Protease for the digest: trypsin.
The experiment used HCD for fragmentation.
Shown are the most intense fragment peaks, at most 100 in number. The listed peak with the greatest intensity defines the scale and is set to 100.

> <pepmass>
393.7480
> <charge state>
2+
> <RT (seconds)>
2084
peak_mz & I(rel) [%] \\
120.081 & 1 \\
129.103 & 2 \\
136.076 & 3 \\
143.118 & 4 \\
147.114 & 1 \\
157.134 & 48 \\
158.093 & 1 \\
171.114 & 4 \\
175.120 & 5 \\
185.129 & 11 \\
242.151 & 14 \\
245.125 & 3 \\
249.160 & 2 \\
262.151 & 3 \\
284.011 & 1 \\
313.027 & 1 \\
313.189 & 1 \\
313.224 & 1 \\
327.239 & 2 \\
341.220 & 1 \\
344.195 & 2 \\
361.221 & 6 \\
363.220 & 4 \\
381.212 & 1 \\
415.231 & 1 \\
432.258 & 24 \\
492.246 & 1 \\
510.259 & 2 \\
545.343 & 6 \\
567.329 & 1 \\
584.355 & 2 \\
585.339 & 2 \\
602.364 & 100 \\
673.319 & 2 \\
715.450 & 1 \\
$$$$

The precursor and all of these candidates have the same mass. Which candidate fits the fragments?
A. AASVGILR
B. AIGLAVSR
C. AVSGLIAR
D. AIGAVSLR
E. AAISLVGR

Answer: B (AIGLAVSR).

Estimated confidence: 99%
Fragment assignments: IG-CO internal at 143.118, a2 at 157.134, y1-NH3 at 158.093, IG internal at 171.114, y1 at 175.120, b2 at 185.129, b3 at 242.151, y2-NH3 at 245.125, y2 at 262.151, GLAV internal at 341.220, y3-NH3 at 344.195, y3 at 361.221, y4-NH3 at 415.231, y4 at 432.258, y5 at 545.343, y6-H2O at 584.355, y6-NH3 at 585.339, y6 at 602.364, y7 at 715.450